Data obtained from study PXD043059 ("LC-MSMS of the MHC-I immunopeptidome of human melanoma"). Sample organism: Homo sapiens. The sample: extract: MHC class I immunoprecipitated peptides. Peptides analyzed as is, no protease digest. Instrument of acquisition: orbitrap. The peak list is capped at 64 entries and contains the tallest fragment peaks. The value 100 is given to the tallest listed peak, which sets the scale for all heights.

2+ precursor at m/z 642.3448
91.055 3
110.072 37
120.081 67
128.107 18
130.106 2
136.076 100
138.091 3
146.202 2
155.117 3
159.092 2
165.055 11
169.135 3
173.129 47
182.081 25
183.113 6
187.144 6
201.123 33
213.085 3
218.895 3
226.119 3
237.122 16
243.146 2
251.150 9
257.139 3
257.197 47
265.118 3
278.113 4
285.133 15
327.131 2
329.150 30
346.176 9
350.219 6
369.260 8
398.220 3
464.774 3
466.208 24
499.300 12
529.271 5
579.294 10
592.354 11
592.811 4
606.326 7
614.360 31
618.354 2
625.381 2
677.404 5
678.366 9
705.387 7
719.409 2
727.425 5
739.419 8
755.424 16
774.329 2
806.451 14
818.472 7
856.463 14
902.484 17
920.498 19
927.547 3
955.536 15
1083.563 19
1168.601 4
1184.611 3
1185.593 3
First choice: VTYNKVLHFY
Chance of being right: 99%
Elemental formula: C63H90N14O15
Monoisotopic mass: 1282.6710 Da
Intensity explained: 68%
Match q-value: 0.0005
Order taken from the database: none
Fragment ions: Y immonium 136.08, F immonium 120.08, a_2 173.13, H immonium 110.07, b_2 201.12, y_2 329.15, y_1 182.08, y_3 466.21, y_8 1083.56, y_7 920.50, TY-CO internal 237.12, HF internal 285.13, b_8 955.54, y_6 806.45, y_4 579.29, LH internal 251.15, b_3-H2O 346.18, y_5 678.37, b_6 705.39, b_7 818.47, b_5 606.33, b_2-H2O 183.11, VLH internal 350.22, y_9++ 592.81, YN internal 278.11, TY internal 265.12, LHF internal 398.22, y_9 1184.61, HF-CO internal 257.14, a_8 927.55, NK internal 243.15